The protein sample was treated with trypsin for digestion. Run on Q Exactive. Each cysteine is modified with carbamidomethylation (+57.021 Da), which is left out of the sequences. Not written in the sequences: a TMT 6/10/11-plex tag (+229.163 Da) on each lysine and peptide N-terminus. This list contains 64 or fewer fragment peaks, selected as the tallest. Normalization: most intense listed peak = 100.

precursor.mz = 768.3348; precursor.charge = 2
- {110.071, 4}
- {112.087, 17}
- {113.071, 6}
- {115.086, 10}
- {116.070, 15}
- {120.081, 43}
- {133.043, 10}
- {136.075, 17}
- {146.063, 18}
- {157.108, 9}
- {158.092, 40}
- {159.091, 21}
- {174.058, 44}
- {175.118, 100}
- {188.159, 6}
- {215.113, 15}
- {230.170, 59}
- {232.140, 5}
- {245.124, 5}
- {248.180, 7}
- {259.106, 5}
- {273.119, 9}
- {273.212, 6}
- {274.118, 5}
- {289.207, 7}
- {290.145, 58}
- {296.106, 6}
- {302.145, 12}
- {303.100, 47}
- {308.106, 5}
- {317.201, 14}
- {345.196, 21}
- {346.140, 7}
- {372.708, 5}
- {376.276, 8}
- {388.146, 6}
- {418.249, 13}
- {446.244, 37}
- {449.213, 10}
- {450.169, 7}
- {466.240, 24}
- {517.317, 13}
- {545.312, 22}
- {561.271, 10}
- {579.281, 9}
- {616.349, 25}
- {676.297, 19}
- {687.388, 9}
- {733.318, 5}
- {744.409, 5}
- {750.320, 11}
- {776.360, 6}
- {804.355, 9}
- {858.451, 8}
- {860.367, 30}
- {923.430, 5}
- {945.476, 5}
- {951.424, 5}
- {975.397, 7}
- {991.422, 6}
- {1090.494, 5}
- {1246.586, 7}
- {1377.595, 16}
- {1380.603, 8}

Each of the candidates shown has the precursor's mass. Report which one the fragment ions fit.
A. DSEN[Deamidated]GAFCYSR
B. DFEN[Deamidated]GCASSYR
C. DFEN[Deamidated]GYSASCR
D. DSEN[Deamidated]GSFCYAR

A.

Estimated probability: 0.99
Matched peaks: immonium R-17 at 112.09, immonium F at 120.08, immonium C(cam) at 133.04, immonium Y at 136.08, y1-18 at 157.11, y1-17 at 158.09, y1 at 175.12, cleaved tag at 230.17, y2-17 at 245.12, a1 at 317.20, b1 at 345.20, b3 at 561.27, b4 at 676.30, b5 at 733.32, a6 at 776.36, b6 at 804.36, y7 at 860.37, a7 at 923.43, b7 at 951.42, y8 at 975.40